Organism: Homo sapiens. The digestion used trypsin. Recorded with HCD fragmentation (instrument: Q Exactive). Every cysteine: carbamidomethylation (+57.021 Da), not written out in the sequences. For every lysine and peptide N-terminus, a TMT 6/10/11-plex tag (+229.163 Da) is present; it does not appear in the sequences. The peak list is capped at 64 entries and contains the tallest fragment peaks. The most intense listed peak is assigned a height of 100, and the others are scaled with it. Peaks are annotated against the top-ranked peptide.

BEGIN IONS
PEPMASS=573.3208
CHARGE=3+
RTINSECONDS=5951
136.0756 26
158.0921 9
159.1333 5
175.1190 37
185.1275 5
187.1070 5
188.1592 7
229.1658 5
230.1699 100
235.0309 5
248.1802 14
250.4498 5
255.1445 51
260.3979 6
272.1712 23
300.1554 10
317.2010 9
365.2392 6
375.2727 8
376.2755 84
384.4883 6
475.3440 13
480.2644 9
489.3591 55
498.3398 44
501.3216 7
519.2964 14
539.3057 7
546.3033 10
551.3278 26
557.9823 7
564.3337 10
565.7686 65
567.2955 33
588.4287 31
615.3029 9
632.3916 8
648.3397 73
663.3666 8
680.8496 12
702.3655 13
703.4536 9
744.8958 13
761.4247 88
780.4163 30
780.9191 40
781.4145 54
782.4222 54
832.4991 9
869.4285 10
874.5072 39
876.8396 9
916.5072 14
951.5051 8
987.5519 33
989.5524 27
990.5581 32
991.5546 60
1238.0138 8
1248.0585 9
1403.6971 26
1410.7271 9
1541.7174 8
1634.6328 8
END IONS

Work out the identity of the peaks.
- y1, 376.2755
- y2, 489.3591
- y3, 588.4287
- y4, 703.4536
- y5, 832.4991
- y9^2+, 663.3666
- b2, 480.2644
- b3, 567.2955
- b7^2+, 565.7686
- b8^2+, 615.3029
- b5-NH3, 869.4285
- a1, 365.2392
- a3, 539.3057
- imm Y, 136.0756
- cleaved tag, 230.1699

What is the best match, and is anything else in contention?
YSSYREDVLK (confidence 99%)

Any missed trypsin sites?
Total missed: 1 (after R5).